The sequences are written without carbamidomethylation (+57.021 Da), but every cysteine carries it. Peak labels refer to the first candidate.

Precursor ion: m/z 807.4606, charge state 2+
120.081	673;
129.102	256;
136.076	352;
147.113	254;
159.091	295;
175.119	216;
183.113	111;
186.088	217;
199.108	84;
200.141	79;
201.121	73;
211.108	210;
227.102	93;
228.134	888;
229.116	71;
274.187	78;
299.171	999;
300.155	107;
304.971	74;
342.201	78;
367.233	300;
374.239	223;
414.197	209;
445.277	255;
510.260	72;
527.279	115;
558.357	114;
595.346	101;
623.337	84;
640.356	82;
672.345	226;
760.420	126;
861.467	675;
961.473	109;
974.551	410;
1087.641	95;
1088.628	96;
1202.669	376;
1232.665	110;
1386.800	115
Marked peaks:
y1: 147.113
y3: 374.239
y4: 445.277
y5: 558.357
y7: 760.420
y8: 861.467
y9: 974.551
y10: 1087.641
y11: 1202.669
b2: 228.134
b3: 299.171
b5: 527.279
y1-H2O: 129.102
b2-NH3: 211.108
b5-NH3: 510.260
b6-NH3: 623.337
a2: 200.141
internal NA: 186.088
internal LD-CO: 201.121
internal LD: 229.116
internal ALD: 300.155
internal LDL: 342.201
internal NALD: 414.197
Possible sequences: {"LNALDLITSDIANLK": 0.99}
Precursor error: +1.9 ppm
Matched intensity: 66%
Organism: Dreissena polymorpha
Precursor neutral mass: 1612.907 Da
Residues the ladder does not order: L1-N2, S9-D10, N13-L14

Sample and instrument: Species: Dreissena polymorpha. Cleavage enzyme: trypsin. Instrument | Q Exactive HF.